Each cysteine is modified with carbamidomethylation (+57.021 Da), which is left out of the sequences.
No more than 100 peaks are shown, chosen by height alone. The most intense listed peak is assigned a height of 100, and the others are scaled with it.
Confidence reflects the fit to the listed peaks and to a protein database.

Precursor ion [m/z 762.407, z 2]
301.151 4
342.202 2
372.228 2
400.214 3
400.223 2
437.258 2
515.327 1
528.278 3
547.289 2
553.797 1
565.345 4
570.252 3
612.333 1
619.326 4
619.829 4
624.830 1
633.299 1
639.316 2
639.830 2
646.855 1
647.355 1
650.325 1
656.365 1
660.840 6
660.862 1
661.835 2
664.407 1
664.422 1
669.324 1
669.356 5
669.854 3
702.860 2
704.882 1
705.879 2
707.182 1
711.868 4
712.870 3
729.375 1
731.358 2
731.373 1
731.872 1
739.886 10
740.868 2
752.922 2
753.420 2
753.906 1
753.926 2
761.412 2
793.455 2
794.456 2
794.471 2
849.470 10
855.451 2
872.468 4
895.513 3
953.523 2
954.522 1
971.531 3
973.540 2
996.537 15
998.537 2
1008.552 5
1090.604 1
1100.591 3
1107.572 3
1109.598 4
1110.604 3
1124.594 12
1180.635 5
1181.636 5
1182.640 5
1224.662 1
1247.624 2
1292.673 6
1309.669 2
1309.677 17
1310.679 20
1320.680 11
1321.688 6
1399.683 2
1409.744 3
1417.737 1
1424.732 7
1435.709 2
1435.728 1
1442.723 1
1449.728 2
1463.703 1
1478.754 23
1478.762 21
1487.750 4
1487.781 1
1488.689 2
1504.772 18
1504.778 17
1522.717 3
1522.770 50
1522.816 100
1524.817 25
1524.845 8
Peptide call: VSNVQFSSTELGKK (prob. 0.90)
Elemental formula: C66H110N18O23 | Intensity explained: 16% | Order taken from the database: S7-K14
Peak annotations:
996.537	y9
1124.594	y10
1320.680	y12-NH3
849.470	y8
1424.732	y13
1321.688	y12-NH3 iso1
660.840	y12-NH3++
669.356	y12++
301.151	b3
1107.572	y10-NH3
669.854	y12++ iso1
528.278	b5
400.223	b4
612.333	y11++
553.797	y10-H2O++

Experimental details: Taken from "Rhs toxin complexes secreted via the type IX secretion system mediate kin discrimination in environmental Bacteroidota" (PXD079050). Organism(s): Chryseobacterium nematophagum. Recorded for this sample: material: culture supernatant (secreted proteins); genotype: wild type; time: overnight culture; extract: TCA precipitation. Cleavage enzyme: trypsin. Run on timsTOF HT.